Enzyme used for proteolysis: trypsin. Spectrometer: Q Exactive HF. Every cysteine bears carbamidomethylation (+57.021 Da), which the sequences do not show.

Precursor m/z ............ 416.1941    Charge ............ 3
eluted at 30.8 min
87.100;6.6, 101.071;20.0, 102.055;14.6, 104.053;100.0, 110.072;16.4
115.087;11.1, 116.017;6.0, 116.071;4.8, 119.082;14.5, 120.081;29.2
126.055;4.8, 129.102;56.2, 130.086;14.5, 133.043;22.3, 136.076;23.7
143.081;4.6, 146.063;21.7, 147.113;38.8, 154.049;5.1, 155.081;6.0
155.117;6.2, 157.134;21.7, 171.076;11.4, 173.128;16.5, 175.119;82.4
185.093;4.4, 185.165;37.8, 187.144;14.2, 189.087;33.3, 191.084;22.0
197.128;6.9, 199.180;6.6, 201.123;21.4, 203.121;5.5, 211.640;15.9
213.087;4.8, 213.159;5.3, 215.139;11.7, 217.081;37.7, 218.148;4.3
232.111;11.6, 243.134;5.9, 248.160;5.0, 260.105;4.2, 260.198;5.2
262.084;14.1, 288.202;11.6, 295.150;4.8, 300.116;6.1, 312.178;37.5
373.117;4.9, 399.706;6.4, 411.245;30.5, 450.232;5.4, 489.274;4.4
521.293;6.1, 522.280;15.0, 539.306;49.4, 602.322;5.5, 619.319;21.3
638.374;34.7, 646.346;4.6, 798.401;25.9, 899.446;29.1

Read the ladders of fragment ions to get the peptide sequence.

Precursor m/z = 416.1941, charge = 3+, neutral mass = 1245.560 Da.

Take water plus a proton (19.018) as the start and read the y series from the C-terminus:
y1 175.119: +156.101 = R
y2 312.178: +137.059 = H
y3 411.245: +99.067 = V
y4 539.306: +128.061 = Q
y5 638.374: +99.068 = V
y6 798.401: +160.027 = C(+57.02)
y7 899.446: +101.045 = T
Delta (MH+ - last y): 347.12 = an unresolved gap

From these steps alone: [347.12 Da]TCVQVHR.

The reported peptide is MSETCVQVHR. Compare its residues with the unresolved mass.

347.12 Da is MSE, whose residues add up to 347.115.
The whole peptide comes to 1245.559 Da, against 1245.560 measured.

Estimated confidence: 0.99
Explained peaks: 101.071 [immonium Q]; 102.055 [immonium E]; 104.053 [immonium M]; 110.072 [immonium H]; 133.043 [immonium C(cam)]; 175.119 [y1]; 189.087 [internal SE-28]; 191.084 [a2]; 217.081 [internal SE]; 232.111 [internal CV-28]; 260.105 [internal CV]; 262.084 [internal TC]; 295.150 [y2-17]; 312.178 [y2]; 399.706 [y6^2]; 411.245 [y3]; 450.232 [y7^2]; 521.293 [y4-18]; 522.280 [y4-17]; 539.306 [y4]; 638.374 [y5]; 798.401 [y6]; 899.446 [y7]